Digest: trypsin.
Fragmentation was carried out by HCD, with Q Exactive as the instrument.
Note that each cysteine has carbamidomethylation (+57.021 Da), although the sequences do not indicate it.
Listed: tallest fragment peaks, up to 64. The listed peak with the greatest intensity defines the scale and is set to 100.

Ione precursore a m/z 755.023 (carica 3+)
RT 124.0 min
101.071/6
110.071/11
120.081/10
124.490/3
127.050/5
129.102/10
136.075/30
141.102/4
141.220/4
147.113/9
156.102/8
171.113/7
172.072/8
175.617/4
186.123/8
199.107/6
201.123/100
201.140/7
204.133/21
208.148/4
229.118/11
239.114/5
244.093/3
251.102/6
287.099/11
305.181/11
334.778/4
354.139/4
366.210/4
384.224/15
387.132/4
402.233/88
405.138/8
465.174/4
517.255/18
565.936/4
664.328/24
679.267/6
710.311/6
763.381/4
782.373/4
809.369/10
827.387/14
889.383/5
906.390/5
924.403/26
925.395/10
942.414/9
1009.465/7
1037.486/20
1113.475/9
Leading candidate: DIQDTHVDLLGNDYFDPTGK (prob. 0.99)
Modified residues: none
Formula: C99H147N25O36
Intensity explained: 85%
Bonds covered: 14 of 19
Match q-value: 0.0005
Order taken from the database: D1-I2, Q3-H6, G11-N12
Fragment annotation:
101.071/6 [imm(Q)]
110.071/11 [imm(H)]
120.081/10 [imm(F)]
124.490/3 [?]
127.050/5 [?]
129.102/10 [y(1)-H2O]
136.075/30 [imm(Y)]
141.102/4 [?]
141.220/4 [?]
147.113/9 [y(1)]
156.102/8 [?]
171.113/7 [int. LG]
172.072/8 [int. GN]
175.617/4 [?]
186.123/8 [y(2)-H2O]
199.107/6 [int. PT]
201.123/100 [a(2)]
201.140/7 [?]
204.133/21 [y(2)]
208.148/4 [?]
229.118/11 [b(2)]
239.114/5 [int. TH]
244.093/3 [int. QD]
251.102/6 [?]
287.099/11 [int. GND]
305.181/11 [y(3)]
334.778/4 [?]
354.139/4 [int. DTH]
366.210/4 [?]
384.224/15 [y(4)-H2O]
387.132/4 [?]
402.233/88 [y(4)]
405.138/8 [?]
465.174/4 [?]
517.255/18 [y(5)]
565.936/4 [?]
664.328/24 [y(6)]
679.267/6 [?]
710.311/6 [b(6)]
763.381/4 [?]
782.373/4 [?]
809.369/10 [b(7)]
827.387/14 [y(7)]
889.383/5 [?]
906.390/5 [b(8)-H2O]
924.403/26 [b(8)]
925.395/10 [y(8)-NH3]
942.414/9 [y(8)]
1009.465/7 [y(18)-NH3++]
1037.486/20 [b(9)]
1113.475/9 [y(10)]